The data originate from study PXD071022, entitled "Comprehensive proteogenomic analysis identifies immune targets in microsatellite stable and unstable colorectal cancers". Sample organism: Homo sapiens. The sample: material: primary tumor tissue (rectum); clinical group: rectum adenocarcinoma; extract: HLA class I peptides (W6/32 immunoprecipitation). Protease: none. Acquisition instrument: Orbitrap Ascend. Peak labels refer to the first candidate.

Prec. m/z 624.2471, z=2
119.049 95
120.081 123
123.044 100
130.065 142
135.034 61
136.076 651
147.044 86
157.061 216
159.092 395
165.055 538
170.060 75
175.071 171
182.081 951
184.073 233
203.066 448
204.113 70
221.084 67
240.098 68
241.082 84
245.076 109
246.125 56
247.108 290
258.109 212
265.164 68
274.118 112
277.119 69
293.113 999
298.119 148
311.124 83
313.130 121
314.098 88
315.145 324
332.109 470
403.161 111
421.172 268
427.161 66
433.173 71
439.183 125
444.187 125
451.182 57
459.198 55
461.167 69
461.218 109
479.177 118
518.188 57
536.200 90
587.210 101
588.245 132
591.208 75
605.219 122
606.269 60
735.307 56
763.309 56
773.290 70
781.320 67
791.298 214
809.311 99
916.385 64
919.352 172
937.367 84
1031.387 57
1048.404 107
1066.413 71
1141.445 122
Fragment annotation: 182.081 (y1+ +Y), 311.124 (y2+ +E), 439.183 (y3+ +Q), 916.385 (y7+), 203.066 (b2+ +SD), 332.109 (b3+ +E), 479.177 (b4+ +F), 536.200 (b5+ +G), 809.311 (b7+ +SW), 937.367 (b8+ +Q), 1066.413 (b9+ +E), 293.113 (y2-H2O+), 421.172 (y3-H2O+), 314.098 (b3-H2O+), 461.167 (b4-H2O+), 518.188 (b5-H2O+), 605.219 (b6-H2O+), 791.298 (b7-H2O+), 919.352 (b8-H2O+), 1048.404 (b9-H2O+), 175.071 (a2+), 451.182 (a4+), 781.320 (a7+), 240.098 (int. QE-H2O), 245.076 (int. DE), 246.125 (int. SW-CO), 258.109 (int. QE), 274.118 (int. SW), 277.119 (int. EF), 315.145 (int. WQ), 444.187 (int. WQE), 459.198 (int. GSWQ), 120.081 (immonium F), 136.076 (immonium Y), 159.092 (immonium W)
Potential peptides:
#1 SDEFGSWQEY, near certain, 99%
Formula: C56H70N12O21
Calculated monoisotopic mass: 1246.4778 Da
Bond coverage: 7 of 9
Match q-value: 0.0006
Measured neutral mass: 1246.480 Da